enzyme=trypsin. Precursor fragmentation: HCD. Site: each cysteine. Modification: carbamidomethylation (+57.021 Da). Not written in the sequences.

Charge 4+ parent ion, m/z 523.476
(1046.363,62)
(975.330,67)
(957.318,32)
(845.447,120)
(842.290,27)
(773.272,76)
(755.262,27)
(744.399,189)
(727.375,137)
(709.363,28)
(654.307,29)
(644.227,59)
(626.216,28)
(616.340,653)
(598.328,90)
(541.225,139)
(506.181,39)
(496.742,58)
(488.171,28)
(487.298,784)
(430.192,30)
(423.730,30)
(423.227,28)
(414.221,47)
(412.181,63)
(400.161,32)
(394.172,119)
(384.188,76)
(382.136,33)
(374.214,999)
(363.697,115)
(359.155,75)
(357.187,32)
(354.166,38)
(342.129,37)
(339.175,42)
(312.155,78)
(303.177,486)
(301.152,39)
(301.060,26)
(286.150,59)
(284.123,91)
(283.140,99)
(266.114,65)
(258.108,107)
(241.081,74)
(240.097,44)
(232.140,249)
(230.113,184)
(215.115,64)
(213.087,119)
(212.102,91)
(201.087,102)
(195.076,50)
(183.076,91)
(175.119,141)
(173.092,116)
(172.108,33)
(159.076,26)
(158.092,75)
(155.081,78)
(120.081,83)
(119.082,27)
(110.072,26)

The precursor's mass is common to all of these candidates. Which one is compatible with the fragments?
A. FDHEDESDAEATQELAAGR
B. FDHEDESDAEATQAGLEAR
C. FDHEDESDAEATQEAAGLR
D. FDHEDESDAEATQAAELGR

The answer is FDHEDESDAEATQELAAGR, option A.

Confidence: 99%
Annotation: y4 = 374.214, y5 = 487.298, y6 = 616.340, y3 = 303.177, y2 = 232.140, y7 = 744.399, internal TQ = 230.113, y1 = 175.119, y7-NH3 = 727.375, y8 = 845.447, internal AT = 173.092, y7-H2O^2+ = 363.697, internal QE = 258.108, internal AE = 201.087, internal ATQ-H2O = 283.140, internal AE-H2O = 183.076, internal TQ-H2O = 212.102, y6-H2O = 598.328, Imm-F = 120.081, internal AT-H2O = 155.081, b6 = 773.272, y1-NH3 = 158.092, internal TQE = 359.155, b8 = 975.330, y2-NH3 = 215.115, b9 = 1046.363, y3-NH3 = 286.150, b5 = 644.227, y8-H2O^2+ = 414.221, internal QE-H2O = 240.097, internal ATQ = 301.152, internal DHE = 382.136, b3 = 400.161, y4-NH3 = 357.187, b8-H2O = 957.318, internal EATQ = 430.192, y8^2+ isotope = 423.730, b5-H2O = 626.216, b8^2+ = 488.171, y8^2+ = 423.227, b6-H2O = 755.262, b7-H2O = 842.290, Imm-H = 110.072